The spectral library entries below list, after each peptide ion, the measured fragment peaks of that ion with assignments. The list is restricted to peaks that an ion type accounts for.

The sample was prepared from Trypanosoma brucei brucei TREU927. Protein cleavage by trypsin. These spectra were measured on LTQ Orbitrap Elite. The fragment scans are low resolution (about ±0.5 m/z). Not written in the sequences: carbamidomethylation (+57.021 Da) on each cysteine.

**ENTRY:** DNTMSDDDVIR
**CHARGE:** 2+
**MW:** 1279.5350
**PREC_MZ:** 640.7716
#Peak m/z;height %;annotation
212.09;2;b(2)-H2O+
230.07;12;b(2)+
288.17;9;y(2)+
303.20;2;a(3)+
313.08;13;b(3)-H2O+
331.08;14;b(3)+
369.20;3;y(3)-H2O+
387.37;2;y(3)+
444.15;14;b(4)-H2O+
462.20;6;b(4)+
502.31;6;y(4)+
517.39;47;y(9)-H2O++
549.17;3;b(5)+
617.32;7;y(5)+
631.86;100;parent-H2O++
732.42;14;y(6)+
733.46;4;y(6)+ isotope
819.44;69;y(7)+
820.42;18;y(7)+ isotope
950.51;24;y(8)+
951.51;7;y(8)+ isotope
976.39;3;b(9)-NH3+
993.47;3;b(9)+
1033.56;4;y(9)-H2O+
1051.57;11;y(9)+
1052.58;4;y(9)+ isotope
1106.55;4;b(10)+
Posterior probability: 0.99

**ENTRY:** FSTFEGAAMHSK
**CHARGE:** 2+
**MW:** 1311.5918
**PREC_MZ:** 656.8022
#Peak m/z;height %;annotation
234.10;11;y(2)+
318.15;19;b(3)-H2O+
371.16;15;y(3)+
502.25;23;y(4)+
530.93;75;y(10)-H2O++
539.92;40;y(10)++
573.33;21;y(5)+
574.22;10;y(5)+ isotope
583.35;26;y(11)++
644.42;12;y(6)+
648.00;100;parent-H2O++
701.30;79;y(7)+
702.35;23;y(7)+ isotope
812.51;10;y(8)-H2O+
830.38;38;y(8)+
831.46;13;y(8)+ isotope
977.53;17;y(9)+
1078.53;12;y(10)+
1079.49;17;b(10)+
Posterior probability: 0.99

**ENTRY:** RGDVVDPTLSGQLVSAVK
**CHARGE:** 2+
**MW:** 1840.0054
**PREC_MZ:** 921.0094
#Peak m/z;height %;annotation
329.10;7;b(3)+
404.31;5;y(4)+
499.28;3;a(5)+
527.30;6;b(5)+
528.43;2;b(5)+ isotope
616.39;3;y(6)+
625.37;6;b(6)-NH3+
642.34;100;b(6)+
643.32;26;b(6)+ isotope
670.04;16;b(13)++
801.59;2;y(8)+
840.32;3;b(8)+
841.41;2;b(8)+ isotope
888.49;5;y(9)+
953.62;10;b(9)+
954.64;6;b(9)+ isotope
1040.67;3;b(10)+
1199.75;64;y(12)+
1200.76;38;y(12)+ isotope
1225.65;5;b(12)+
1226.67;3;b(12)+ isotope
1314.77;2;y(13)+
1338.71;4;b(13)+
1339.87;3;b(13)+ isotope
1437.91;6;b(14)+
1438.92;6;b(14)+ isotope
1512.84;3;y(15)+
1513.99;2;y(15)+ isotope
1524.90;2;b(15)+
1595.91;2;b(16)+
1596.90;2;b(16)+ isotope
1695.04;3;b(17)+
Posterior probability: 0.99

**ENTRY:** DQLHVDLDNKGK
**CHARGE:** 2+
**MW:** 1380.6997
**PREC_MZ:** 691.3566
#Peak m/z;height %;annotation
244.16;9;b(2)+
332.27;4;y(3)+
357.33;4;b(3)+
446.31;12;y(4)+
494.35;14;b(4)+
495.50;4;b(4)+ isotope
504.49;8;y(9)-H2O++
513.58;25;y(9)++
561.28;19;y(5)+
562.38;6;y(5)+ isotope
565.43;4;a(5)+
570.03;21;y(10)++
576.39;5;b(5)-NH3+
593.44;20;b(5)+
594.47;10;b(5)+ isotope
618.59;12;b(11)++
634.06;35;y(11)++
656.45;5;y(6)-H2O+
674.52;39;y(6)+
675.43;19;y(6)+ isotope
682.70;100;parent-H2O++
708.40;23;b(6)+
709.35;8;b(6)+ isotope
771.45;5;y(7)-H2O+
789.59;35;y(7)+
790.57;12;y(7)+ isotope
821.49;7;b(7)+
822.47;4;b(7)+ isotope
888.56;22;y(8)+
889.53;13;y(8)+ isotope
936.57;22;b(8)+
937.61;9;b(8)+ isotope
1007.74;4;y(9)-H2O+
1025.56;22;y(9)+
1026.73;11;y(9)+ isotope
1161.73;4;b(10)-NH3+
1178.73;4;b(10)+
Posterior probability: 0.99